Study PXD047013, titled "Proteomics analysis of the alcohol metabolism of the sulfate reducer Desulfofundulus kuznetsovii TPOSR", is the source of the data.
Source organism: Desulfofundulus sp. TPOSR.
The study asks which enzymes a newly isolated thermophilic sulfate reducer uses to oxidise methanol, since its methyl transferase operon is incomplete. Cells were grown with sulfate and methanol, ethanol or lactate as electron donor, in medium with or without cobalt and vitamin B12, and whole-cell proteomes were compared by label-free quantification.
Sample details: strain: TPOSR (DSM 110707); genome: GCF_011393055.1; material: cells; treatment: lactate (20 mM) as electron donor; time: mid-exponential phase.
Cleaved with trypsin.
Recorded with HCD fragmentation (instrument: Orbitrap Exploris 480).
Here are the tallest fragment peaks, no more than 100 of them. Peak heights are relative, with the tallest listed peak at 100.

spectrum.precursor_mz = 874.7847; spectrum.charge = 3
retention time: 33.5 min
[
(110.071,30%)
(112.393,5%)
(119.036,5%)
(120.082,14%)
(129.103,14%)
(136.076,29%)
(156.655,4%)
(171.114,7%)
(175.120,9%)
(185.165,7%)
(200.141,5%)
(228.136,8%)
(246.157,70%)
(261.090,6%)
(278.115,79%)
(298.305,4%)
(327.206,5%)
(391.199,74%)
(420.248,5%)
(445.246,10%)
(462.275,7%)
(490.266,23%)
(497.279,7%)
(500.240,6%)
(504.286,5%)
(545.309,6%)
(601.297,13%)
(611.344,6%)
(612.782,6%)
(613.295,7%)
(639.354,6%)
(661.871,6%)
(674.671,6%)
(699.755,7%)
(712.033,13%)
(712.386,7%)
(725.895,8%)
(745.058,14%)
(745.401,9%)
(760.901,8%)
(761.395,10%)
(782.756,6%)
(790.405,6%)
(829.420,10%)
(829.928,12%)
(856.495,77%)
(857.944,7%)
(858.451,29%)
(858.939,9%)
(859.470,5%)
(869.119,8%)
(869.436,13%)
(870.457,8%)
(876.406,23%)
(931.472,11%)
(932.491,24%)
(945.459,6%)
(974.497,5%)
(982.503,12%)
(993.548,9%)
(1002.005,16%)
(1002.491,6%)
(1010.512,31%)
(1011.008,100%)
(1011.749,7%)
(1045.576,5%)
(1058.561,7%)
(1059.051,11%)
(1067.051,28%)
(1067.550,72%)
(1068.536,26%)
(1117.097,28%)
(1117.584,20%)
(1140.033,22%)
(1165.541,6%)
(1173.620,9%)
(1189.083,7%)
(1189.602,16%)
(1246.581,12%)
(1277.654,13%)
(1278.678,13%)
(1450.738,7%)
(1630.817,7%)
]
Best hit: YNLVIGTFGHAGDGNLHPTILADAR
Certainty: probable
Competing matches: none close
Modifications: none
Theoretical neutral mass: 2621.3350 Da
Error: -1.1 ppm
Backbone bonds with an ion: 15 of 24
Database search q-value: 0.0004
Protein match: Glycolate oxidase (SAMN02745219_02946, A0A1M6KQQ4)
Location: 363-387
Neutral mass: 2621.332 Da
Fragment ions: {"110.071": "imm. H", "120.082": "imm. F", "136.076": "imm. Y", "171.114": "internal IG", "175.120": "y1", "200.141": "internal NL-CO", "228.136": "internal NL", "246.157": "y2", "261.090": "b2-NH3", "278.115": "b2", "327.206": "internal NLV", "391.199": "b3", "462.275": "a4", "490.266": "b4", "497.279": "y9²⁺", "545.309": "y5", "611.344": "internal PTILAD", "639.354": "y12²⁺", "760.901": "y15²⁺", "829.420": "y16²⁺", "829.928": "y16²⁺ M+1", "856.495": "y8", "857.944": "y17²⁺", "869.119": "precursor-NH3³⁺", "931.472": "y18²⁺", "993.548": "y9", "1002.005": "y20-NH3²⁺", "1010.512": "y20²⁺", "1067.051": "y21²⁺", "1173.620": "b11", "1189.083": "b23²⁺"}